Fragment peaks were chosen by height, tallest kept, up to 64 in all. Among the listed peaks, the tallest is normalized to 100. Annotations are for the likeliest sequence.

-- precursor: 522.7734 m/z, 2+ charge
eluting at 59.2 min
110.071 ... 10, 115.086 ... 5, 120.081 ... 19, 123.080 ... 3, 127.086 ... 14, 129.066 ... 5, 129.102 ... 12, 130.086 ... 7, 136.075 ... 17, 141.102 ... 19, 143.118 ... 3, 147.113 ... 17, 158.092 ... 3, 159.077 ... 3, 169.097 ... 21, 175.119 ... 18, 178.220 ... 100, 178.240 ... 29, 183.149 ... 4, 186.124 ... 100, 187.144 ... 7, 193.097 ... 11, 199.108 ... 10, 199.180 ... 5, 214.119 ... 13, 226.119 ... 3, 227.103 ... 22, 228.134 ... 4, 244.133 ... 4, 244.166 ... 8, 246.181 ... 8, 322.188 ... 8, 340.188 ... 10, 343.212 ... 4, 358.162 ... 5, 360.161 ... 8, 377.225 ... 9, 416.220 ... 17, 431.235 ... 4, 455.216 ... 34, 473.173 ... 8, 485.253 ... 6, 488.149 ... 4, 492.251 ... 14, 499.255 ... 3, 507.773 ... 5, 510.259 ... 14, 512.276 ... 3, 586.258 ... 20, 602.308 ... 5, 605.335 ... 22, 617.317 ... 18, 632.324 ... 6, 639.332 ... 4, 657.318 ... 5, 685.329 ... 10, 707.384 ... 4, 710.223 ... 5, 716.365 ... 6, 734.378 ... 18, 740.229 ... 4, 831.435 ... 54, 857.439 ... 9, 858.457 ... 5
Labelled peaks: y1 (147.113), y2 (246.181), y3 (377.225), y4 (492.251), y5 (605.335), y6 (734.378), y7 (831.435), y7 2+ (416.220), b2 (214.119), y1-H2O (129.102), y1-NH3 (130.086), y6-H2O (716.365), a2 (186.124), internal PEI (340.188), internal EID (358.162), internal IDM (360.161), internal PEID (455.216), internal PEIDM (586.258), internal PEIDMV (685.329)
What it could be:
  NVPEIDMVK, probability 99%
Mods: none; Monoisotopic mass: 1043.5321 Da; Error: +0.1 ppm; Residues whose order the peaks leave open: N1-V2

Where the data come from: Species sampled: Arabidopsis thaliana. Sample conditions: strain: Col-0; method: IP-MS, 140 min gradient, Orbitrap. Peptides were produced with trypsin as the protease. MS2 fragmentation method: HCD.